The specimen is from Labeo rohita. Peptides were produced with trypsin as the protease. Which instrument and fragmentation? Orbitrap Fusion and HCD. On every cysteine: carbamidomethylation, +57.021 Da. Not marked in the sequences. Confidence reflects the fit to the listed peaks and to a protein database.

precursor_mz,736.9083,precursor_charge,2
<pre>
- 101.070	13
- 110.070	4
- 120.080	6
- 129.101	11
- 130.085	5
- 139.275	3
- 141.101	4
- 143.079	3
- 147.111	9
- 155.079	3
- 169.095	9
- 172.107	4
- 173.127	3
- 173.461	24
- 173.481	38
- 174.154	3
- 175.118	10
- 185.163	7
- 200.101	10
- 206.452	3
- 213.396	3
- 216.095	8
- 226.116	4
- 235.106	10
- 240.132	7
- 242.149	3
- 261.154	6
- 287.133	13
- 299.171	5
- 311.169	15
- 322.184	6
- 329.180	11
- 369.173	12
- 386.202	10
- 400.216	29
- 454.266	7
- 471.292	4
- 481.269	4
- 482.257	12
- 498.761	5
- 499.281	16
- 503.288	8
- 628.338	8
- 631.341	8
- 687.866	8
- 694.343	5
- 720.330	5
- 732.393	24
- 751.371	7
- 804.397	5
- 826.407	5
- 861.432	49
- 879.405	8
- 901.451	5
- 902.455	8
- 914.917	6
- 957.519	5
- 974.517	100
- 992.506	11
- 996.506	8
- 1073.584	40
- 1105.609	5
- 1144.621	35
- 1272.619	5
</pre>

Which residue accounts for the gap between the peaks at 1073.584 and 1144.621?
With a residue mass of 71.037, alanine (A) matches the gap of 71.037.

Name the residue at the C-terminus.
Arginine (R).

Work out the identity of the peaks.
  175.118 y1 +R
  503.288 y5
  631.341 y6 +Q
  732.393 y7 +T
  861.432 y8 +E
  974.517 y9 +I
  1073.584 y10 +V
  1144.621 y11 +A
  329.180 b3 +LSQ
  400.216 b4 +A
  499.281 b5 +V
  628.338 y12-NH3++
  311.169 b3-H2O
  481.269 b5-H2O
  482.257 b5-NH3
  173.127 a2
  172.107 QA-CO internal
  200.101 QA internal
  216.095 SQ internal
  287.133 SQA internal
  299.171 QAV internal
  386.202 SQAV internal
  101.070 imm(Q)

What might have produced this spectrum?
#1 LSQAVIETQAGSLR: 0.99

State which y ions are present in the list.
y1, y5, y6, y7, y8, y9, y10 and y11.

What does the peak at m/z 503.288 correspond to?
That's y5 at m/z 503.288, in other words the last 5 residues (AGSLR), charge 1+.